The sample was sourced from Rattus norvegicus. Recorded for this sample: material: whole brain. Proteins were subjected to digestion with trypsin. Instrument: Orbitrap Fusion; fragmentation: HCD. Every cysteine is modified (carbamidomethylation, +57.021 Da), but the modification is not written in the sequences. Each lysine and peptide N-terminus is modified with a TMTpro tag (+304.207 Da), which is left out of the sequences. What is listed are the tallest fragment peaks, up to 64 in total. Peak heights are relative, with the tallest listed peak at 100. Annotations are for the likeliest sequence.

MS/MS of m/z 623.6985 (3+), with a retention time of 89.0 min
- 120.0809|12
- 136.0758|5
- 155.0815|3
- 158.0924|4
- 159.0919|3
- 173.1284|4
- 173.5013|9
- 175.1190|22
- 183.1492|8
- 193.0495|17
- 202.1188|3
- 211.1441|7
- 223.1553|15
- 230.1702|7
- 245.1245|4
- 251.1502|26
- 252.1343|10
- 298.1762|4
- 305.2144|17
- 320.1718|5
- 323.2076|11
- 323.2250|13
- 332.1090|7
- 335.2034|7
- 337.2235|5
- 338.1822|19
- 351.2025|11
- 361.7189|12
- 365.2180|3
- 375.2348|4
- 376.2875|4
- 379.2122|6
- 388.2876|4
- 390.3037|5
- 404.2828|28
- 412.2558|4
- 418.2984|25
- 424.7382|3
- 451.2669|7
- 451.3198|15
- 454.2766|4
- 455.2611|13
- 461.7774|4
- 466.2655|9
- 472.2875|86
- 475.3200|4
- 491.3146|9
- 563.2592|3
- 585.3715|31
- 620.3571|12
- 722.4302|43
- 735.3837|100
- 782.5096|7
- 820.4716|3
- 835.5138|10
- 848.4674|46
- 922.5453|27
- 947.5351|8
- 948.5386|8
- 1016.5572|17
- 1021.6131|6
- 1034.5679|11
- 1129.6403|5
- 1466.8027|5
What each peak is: b4 735.3837 | y4 472.2875 | b5 848.4674 | y6 722.4302 | y5 585.3715 | b1 404.2828 | y8 922.5453 | int. IH 251.1502 | y1 175.1190 | int. SIH 338.1822 | intact tag 305.2144 | b7-H2O 1016.5572 | int. IH-CO 223.1553 | y4-NH3 455.2611 | b3 620.3571 | y6^2+ 361.7189 | b7 1034.5679 | y7 835.5138 | b2 491.3146 | int. LP-CO 183.1492 | b6 M+1 948.5386 | b6 947.5351 | int. SIHL 451.2669 | int. SED 332.1090 | int. LP 211.1441 | y9 1021.6131 | int. SIH-H2O 320.1718 | b8-H2O 1129.6403 | a1 376.2875 | y2-NH3 245.1245 | y1-NH3 158.0924 | y4-H2O 454.2766 | int. PLS 298.1762 | y3 375.2348 | y8^2+ 461.7774 | a5 820.4716
Proposed peptide: VSEDLVSIHLPLSR
Certainty: almost certain
Backbone bonds with an ion: 12 of 13; Measured neutral mass: 1868.074 Da; Residues whose order the peaks leave open: L12-S13